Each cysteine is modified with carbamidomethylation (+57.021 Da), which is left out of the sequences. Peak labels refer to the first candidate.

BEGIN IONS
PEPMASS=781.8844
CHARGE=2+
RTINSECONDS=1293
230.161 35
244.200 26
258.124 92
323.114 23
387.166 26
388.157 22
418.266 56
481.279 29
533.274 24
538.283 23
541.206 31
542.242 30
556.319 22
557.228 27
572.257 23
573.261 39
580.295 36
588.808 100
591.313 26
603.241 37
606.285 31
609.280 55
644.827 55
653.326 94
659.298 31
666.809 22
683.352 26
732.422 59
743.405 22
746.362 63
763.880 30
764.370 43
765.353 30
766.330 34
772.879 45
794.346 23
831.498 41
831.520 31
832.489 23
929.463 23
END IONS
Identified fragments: y4 418.266, y7 +KAD 732.422, y8 +V 831.498, y10 2+ +DE 538.283, y11 2+ +T 588.808, y12 2+ +E 653.326, y13 2+ +W 746.362, b2 +AW 258.124, b3 +E 387.166, b5 +TD 603.241, b10 2+ 573.261, y11-NH3 2+ 580.295, y12-NH3 2+ 644.827, parent-H2O 2+ 772.879
Peptide call: AWETDEVKADVATK
Probability correct: 99%
Mods: none
Formula: C68H107N17O25
Theoretical neutral mass: 1561.7624 Da
Explained intensity: 51%
Backbone bonds with an ion: 8 of 13
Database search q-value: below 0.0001
Stretches of unproven order: K8-D10, V11-K14

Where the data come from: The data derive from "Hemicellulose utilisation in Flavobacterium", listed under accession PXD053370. The biological material was derived from Flavobacterium sp. F52. Whole-cell proteomics of Flavobacterium strains grown on xyloglucan versus glucose as sole carbon source to identify the machinery for xyloglucan utilisation. Triplicate cultures were compared by label-free quantification, revealing an induced polysaccharide utilisation locus (XyGUL). Experimental condition: strain: DSM2064 (UW101); material: whole cells; medium: minimal A medium with xyloglucan. Digested with trypsin. Source instrument: Orbitrap Fusion.